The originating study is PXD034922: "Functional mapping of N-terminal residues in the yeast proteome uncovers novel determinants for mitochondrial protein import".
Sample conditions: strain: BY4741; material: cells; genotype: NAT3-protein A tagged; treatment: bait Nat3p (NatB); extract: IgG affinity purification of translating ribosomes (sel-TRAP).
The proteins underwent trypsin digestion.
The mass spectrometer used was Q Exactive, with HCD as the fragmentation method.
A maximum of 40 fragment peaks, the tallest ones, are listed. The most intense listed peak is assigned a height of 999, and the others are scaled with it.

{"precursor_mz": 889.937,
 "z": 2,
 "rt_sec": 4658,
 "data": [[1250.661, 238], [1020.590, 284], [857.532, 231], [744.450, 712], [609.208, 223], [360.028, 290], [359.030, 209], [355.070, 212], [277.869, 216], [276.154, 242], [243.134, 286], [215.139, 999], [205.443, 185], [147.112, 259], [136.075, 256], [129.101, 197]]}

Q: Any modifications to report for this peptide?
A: No.

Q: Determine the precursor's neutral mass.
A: 1777.859 Da, which is the difference m/z − 1.00728 multiplied by 2.

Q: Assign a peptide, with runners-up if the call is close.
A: IENGDDDYILELLEK, 99%

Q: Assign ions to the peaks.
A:
m/z 129.101: y1-H2O
m/z 136.075: imm Y
m/z 147.112: y1
m/z 215.139: a2
m/z 243.134: b2
m/z 276.154: y2
m/z 744.450: y6
m/z 857.532: y7
m/z 1020.590: y8
m/z 1250.661: y10

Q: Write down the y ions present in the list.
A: y1, y2, y6, y7, y8 and y10.

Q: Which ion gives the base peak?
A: m/z 215.139 corresponds to a2, i.e. the first 2 residues (IE), charge 1+, minus CO.

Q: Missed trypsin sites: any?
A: The peptide contains none.

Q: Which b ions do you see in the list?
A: b2.